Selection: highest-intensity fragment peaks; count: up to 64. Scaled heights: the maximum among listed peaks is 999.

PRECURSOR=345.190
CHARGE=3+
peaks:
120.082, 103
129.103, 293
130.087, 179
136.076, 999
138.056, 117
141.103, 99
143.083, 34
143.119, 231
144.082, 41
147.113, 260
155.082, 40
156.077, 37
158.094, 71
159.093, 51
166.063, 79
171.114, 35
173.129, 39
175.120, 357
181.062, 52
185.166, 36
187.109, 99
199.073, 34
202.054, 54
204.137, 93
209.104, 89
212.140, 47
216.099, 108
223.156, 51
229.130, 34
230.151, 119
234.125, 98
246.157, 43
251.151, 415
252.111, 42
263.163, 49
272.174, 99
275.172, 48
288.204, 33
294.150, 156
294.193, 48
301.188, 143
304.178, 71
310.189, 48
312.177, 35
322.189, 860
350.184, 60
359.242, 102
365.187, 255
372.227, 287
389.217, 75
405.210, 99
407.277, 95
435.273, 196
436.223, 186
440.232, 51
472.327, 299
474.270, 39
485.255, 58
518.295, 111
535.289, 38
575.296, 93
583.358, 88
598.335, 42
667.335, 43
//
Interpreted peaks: {"147.113": "y1 +K", "294.150": "y2 +M(+15.99)", "365.187": "y3 +A", "436.223": "y4 +A", "251.151": "b2 +IH", "322.189": "b3 +A", "435.273": "b4 +I", "598.335": "b5 +Y", "129.103": "y1-H2O", "130.087": "y1-NH3", "230.151": "y2-CH4SO", "301.188": "y3-CH4SO", "372.227": "y4-CH4SO", "535.289": "y5-CH4SO", "304.178": "b3-H2O", "223.156": "a2", "294.193": "a3", "407.277": "a4", "143.083": "internal AA", "209.104": "internal HA", "485.255": "internal HAIY", "136.076": "immonium Y"}
Hits:
1. IHAIYAAM(+15.99)K (very strong, 99%)
Formula: C47H76N12O12S | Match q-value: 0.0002 | Measured neutral mass: 1032.548 Da

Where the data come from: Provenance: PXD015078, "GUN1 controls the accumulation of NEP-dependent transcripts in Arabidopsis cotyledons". The material is from Arabidopsis thaliana. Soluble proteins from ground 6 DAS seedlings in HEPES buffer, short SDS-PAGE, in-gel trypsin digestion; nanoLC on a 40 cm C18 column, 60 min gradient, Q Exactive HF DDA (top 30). Recorded for this sample: strain: Col-0; genotype: wild type; material: seedlings (cotyledons); treatment: none (no lincomycin); time: 6 days after sowing; extract: soluble protein fraction. Proteolysis: trypsin.